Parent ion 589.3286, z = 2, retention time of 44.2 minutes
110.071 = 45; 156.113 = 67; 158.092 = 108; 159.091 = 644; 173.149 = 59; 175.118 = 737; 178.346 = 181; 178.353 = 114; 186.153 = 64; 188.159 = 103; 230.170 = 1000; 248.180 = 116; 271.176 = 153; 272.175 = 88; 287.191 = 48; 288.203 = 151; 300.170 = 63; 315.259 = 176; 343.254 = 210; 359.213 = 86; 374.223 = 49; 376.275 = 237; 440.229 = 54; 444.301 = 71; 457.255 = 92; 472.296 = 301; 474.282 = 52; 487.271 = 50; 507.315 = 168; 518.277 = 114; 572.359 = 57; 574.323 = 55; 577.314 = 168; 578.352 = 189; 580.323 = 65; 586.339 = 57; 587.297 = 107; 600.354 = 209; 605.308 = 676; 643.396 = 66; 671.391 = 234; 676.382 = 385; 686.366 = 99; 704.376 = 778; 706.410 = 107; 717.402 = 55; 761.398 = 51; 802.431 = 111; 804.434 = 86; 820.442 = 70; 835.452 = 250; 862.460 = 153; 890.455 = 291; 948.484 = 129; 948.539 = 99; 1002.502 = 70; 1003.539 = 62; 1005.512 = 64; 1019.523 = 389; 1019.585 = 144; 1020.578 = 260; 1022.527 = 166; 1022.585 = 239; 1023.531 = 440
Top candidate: (+229.16)-GSSGSVWLR
Assignment confidence: 99%
Next best: none in contention
Modifications: a TMT 6/10/11-plex tag on the N-terminus; Calculated mass: 1176.6454 Da; Precursor error: -2.3 ppm; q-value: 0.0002; Residues the ladder does not order: none
Labelled peaks: 158.092 y1-NH3 | 159.091 Imm-W | 175.118 y1 | 230.170 intact tag | 271.176 y2-NH3 | 287.191 b1 | 288.203 y2 | 374.223 b2 | 457.255 y3-NH3 | 474.282 y3 | 518.277 b4 | 577.314 a5 | 580.323 prec-H2O++ | 587.297 b5-H2O | 605.308 b5 | 676.382 a6 | 686.366 b6-H2O | 704.376 b6 | 717.402 y6 | 804.434 y7 | 862.460 a7 | 890.455 b7 | 1003.539 b8

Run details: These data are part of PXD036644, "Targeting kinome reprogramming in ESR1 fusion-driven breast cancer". The study's record names Homo sapiens and Mus musculus. The peptides result from digestion with trypsin. How were the spectra acquired? On LTQ Orbitrap, using HCD.